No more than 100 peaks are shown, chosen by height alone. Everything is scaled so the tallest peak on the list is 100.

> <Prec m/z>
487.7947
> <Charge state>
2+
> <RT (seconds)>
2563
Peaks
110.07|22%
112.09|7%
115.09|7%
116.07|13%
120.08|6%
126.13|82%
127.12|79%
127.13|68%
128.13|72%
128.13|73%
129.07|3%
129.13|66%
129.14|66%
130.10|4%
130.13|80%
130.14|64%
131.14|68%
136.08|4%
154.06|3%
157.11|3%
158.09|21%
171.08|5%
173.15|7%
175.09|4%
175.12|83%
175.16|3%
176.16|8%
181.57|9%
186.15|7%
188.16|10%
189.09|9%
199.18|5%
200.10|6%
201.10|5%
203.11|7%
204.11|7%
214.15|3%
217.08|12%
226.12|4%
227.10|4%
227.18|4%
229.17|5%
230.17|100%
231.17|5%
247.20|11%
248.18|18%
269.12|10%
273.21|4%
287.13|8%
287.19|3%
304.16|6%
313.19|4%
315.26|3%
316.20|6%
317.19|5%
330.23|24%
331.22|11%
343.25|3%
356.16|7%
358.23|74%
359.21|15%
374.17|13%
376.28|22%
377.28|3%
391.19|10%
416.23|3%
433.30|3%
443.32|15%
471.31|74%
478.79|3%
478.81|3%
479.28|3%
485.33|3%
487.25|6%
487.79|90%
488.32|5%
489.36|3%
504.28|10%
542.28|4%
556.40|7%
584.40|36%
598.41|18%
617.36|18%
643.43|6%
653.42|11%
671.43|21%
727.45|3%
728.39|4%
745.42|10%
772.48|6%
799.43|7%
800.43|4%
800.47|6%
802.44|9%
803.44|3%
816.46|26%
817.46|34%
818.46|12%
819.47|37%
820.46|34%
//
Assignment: [TMT6plex]-AAVLSER (70%)
Measured neutral mass: 973.575 Da
Interpreted peaks:
m/z 112.09: imm(R-NH3)
m/z 126.13: reporter ion
m/z 127.12: reporter ion
m/z 127.13: reporter ion
m/z 128.13: reporter ion
m/z 128.13: reporter ion
m/z 129.13: reporter ion
m/z 129.14: reporter ion
m/z 130.13: reporter ion
m/z 130.14: reporter ion
m/z 131.14: reporter ion
m/z 157.11: y1-H2O
m/z 158.09: y1-NH3
m/z 175.12: y1
m/z 230.17: tag ion
m/z 231.17: tag ion 13C
m/z 273.21: a1
m/z 287.13: y2-NH3
m/z 304.16: y2
m/z 374.17: y3-NH3
m/z 391.19: y3
m/z 443.32: a3
m/z 471.31: b3
m/z 478.79: precursor-H2O 2+
m/z 479.28: precursor-NH3 2+
m/z 487.79: precursor 2+
m/z 504.28: y4
m/z 556.40: a4
m/z 584.40: b4
m/z 643.43: a5
m/z 653.42: b5-H2O
m/z 671.43: b5
m/z 772.48: a6
m/z 800.47: b6

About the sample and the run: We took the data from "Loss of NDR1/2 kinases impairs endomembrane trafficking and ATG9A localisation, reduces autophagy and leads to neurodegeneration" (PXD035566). Species sampled: Mus musculus. The sample: strain: C57BL/6J background; material: hippocampus; time: postnatal day 20; extract: total proteome (phospho-enrichment flow-through), high-pH reversed-phase fraction; tmt mix: 5 control and 5 Ndr1/2 double knockout hippocampi; fraction: high-pH fraction 4. Peptides were produced with trypsin as the protease. Which instrument and fragmentation? Orbitrap Eclipse and HCD.